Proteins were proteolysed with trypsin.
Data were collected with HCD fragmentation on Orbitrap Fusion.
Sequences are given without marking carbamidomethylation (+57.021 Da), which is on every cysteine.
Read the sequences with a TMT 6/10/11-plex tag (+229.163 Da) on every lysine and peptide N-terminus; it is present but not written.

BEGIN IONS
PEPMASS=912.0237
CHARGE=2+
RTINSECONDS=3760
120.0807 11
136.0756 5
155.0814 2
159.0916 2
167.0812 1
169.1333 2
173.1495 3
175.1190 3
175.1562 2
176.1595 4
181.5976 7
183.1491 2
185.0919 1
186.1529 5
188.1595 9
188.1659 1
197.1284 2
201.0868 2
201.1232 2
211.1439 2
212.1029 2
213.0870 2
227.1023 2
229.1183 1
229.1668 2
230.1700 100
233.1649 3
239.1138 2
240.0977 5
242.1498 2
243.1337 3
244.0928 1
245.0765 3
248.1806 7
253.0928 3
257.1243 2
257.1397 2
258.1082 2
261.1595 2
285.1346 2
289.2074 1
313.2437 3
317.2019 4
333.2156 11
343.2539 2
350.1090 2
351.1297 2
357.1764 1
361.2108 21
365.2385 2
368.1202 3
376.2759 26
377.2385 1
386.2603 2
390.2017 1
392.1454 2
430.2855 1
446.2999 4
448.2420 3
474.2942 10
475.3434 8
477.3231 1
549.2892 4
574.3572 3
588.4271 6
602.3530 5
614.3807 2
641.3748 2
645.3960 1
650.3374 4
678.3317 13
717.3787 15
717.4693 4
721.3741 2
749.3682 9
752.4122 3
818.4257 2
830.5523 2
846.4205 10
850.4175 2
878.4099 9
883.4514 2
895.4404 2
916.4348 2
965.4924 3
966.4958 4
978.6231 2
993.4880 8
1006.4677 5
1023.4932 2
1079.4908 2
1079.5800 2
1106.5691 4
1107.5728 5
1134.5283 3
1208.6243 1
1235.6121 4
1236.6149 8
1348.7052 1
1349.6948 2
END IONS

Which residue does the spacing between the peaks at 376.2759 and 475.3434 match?
The two peaks differ by 99.0675; this matches valine (V), residue mass 99.0684.

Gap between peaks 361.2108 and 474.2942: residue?
Subtraction gives 113.0834, which matches the residue mass of leucine or isoleucine (L/I) (113.0841).

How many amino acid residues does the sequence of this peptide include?
The peptide has 11 residues.

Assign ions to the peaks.
120.0807 Imm-F, 230.1700 tag ion, 333.2156 a1, 357.1764 int. LQD, 361.2108 b1, 376.2759 y1, 390.2017 int. EFL, 392.1454 int. DEF, 446.2999 a2, 474.2942 b2, 475.3434 y2, 574.3572 a3, 588.4271 y3, 602.3530 b3, 717.3787 b4, 717.4693 y4, 818.4257 a5, 830.5523 y5, 846.4205 b5, 965.4924 a6, 993.4880 b6, 1106.5691 b7, 1235.6121 b8, 1348.7052 b9

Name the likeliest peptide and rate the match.
* MLQDEFLELVK	very high

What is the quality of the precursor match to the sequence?
m/z (calc) = 912.0231; error = +0.7 ppm.